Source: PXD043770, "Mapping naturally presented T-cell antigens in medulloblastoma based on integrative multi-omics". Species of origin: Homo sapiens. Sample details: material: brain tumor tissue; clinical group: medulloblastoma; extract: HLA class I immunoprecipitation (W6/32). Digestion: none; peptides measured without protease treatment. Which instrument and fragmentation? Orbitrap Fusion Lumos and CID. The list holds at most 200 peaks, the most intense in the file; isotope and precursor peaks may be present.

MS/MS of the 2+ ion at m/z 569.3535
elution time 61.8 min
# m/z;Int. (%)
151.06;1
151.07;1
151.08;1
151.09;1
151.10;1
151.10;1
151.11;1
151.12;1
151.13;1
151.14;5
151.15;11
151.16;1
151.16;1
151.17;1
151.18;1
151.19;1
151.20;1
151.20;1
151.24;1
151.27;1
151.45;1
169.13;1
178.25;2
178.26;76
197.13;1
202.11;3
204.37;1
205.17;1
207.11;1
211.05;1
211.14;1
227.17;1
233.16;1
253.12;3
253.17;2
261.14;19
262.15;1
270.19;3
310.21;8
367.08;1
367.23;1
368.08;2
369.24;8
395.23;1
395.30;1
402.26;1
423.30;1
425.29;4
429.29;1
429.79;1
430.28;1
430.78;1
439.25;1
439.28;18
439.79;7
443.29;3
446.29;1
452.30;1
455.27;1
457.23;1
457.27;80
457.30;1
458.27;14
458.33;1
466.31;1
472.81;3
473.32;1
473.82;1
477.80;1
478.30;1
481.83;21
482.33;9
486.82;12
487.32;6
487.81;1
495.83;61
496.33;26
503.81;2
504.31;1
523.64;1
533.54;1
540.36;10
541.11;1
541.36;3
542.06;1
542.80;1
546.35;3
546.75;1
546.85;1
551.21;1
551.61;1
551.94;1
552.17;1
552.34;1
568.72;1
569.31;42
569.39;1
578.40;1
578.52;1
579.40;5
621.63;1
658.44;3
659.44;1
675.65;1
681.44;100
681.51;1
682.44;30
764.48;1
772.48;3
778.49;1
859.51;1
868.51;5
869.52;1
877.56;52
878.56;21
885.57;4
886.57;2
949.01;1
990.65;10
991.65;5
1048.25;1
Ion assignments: y2 at 261.14 | y4 at 457.27 | y8 at 868.51 | b2 at 270.19 | b4 at 455.27 | b6 at 681.44 | b7 at 778.49 | b8 at 877.56 | b8++ at 439.28 | b9 at 990.65 | b9++ at 495.83 | y4-H2O at 439.25 | y5-H2O at 552.34 | y9-H2O++ at 503.81 | b2-NH3 at 253.17 | b8-H2O++ at 430.28 | b9-H2O++ at 486.82 | int PV-CO at 169.13 | int PV at 197.13 | int LP at 211.14 | int LL at 227.17 | int LPV at 310.21 | int LLPV at 423.30 | y2 isotope at 262.15 | b8++ isotope at 439.79 | y4 isotope at 458.27 | b9-H2O++ isotope at 487.32 | b9++ isotope at 496.33 | y9-H2O++ isotope at 504.31 | b6 isotope at 682.44 | y8 isotope at 869.52 | b8 isotope at 878.56 | b9 isotope at 991.65
Peptide: LRQGLLPVLE, 99%
Modified residues: none
Elemental formula: C52H92N14O14
Explained intensity: 64%